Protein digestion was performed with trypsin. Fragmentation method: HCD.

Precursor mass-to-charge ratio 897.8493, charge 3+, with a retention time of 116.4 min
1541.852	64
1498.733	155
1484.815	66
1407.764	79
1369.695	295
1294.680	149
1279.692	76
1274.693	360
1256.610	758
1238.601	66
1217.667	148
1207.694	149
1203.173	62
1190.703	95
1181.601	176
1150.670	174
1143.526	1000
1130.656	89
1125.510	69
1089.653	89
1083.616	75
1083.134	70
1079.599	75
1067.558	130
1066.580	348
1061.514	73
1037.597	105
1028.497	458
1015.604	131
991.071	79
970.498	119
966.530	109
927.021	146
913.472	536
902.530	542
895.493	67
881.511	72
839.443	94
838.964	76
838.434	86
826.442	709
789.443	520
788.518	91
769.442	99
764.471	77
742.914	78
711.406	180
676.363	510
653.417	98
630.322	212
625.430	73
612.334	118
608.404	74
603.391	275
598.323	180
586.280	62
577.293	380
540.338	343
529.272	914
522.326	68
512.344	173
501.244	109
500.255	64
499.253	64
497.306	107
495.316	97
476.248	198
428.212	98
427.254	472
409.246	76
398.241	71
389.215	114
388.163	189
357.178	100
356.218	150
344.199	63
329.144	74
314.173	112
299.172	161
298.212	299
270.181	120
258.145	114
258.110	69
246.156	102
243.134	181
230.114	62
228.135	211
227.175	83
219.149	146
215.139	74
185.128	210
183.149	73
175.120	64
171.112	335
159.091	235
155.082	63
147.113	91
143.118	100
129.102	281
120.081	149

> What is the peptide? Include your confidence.
VAVQEALKPTLGPLGSDILIVTSNQK
Estimated probability: 99%
Other candidates: n/a

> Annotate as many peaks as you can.
- y8+, 902.530
- y7+, 789.443
- y6+, 676.363
- y5+, 577.293
- y12+, 1274.693
- b2+, 171.112
- y1-H2O+, 129.102
- y4+, 476.248
- b6+, 598.323
- b7+, 711.406
- b11+, 1150.670
- int AVQ, 299.172
- b12+, 1207.694
- y11+, 1217.667
- y18++, 927.021
- y9+, 1015.604
- b3+, 270.181
- y3+, 389.215
- y2-NH3+, 258.145
- int EAL, 314.173
- b10+, 1037.597
- a2+, 143.118
- int VQE, 357.178
- int AVQE, 428.212
- y1+, 147.113
- y10+, 1130.656
- y19++, 991.071
- y14++, 742.914
- b17++, 838.964
- int QEA, 329.144
- b4+, 398.241
- y21++, 1083.134
- b18++, 895.493
- y14+, 1484.815
- y15+, 1541.852
- y4-NH3++, 230.114
- y23-NH3++, 1203.173

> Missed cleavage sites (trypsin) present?
No missed cleavages.

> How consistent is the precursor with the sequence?
Calculated m/z: 897.8479; error: +1.6 ppm.

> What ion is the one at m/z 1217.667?
What appears at m/z 1217.667 is y11+, namely the last 11 residues (SDILIVTSNQK), charge 1+.